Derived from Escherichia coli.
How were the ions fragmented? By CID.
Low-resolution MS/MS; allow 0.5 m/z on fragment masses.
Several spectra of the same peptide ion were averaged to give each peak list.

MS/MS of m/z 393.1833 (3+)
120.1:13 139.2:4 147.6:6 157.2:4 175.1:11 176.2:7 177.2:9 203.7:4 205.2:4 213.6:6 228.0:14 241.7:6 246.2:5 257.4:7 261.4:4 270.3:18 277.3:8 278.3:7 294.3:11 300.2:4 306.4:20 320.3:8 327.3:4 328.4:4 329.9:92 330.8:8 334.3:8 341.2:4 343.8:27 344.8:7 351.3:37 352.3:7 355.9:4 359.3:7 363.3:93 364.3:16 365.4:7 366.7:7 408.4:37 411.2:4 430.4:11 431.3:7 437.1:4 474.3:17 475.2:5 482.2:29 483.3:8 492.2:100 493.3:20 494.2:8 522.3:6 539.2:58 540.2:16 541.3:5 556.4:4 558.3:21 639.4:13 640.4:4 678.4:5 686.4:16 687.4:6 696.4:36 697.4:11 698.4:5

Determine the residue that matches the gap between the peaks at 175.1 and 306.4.
The step is 131.3; methionine (M) has residue mass 131.0 and matches it.

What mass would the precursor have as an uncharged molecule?
Neutral mass: 1176.528 Da; formula: (m/z − 1.00728) × 3.

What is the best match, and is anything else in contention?
- RHGMGFEGMR, probability 99%

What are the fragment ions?
492.2 is y(4), 363.3 is y(3), 539.2 is b(5), 408.4 is b(7)²⁺, 351.3 is b(3), 696.4 is y(6), 482.2 is b(4), 343.8 is b(6)²⁺, 306.4 is y(2), 493.3 is y(4) iso1, 270.3 is b(5)²⁺, 474.3 is y(4)-H2O, 686.4 is b(6), 364.3 is y(3) iso1, 540.2 is b(5) iso1, 639.4 is y(5), 120.1 is immonium F, 175.1 is y(1), 697.4 is y(6) iso1, 294.3 is b(2), 334.3 is b(3)-NH3, 483.3 is b(4) iso1, 320.3 is y(5)²⁺, 352.3 is b(3) iso1, 687.4 is b(6) iso1, 475.2 is y(4)-H2O iso1, 157.2 is y(1)-H2O, 640.4 is y(5) iso1

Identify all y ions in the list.
y1, y2, y3, y4, y5 and y6.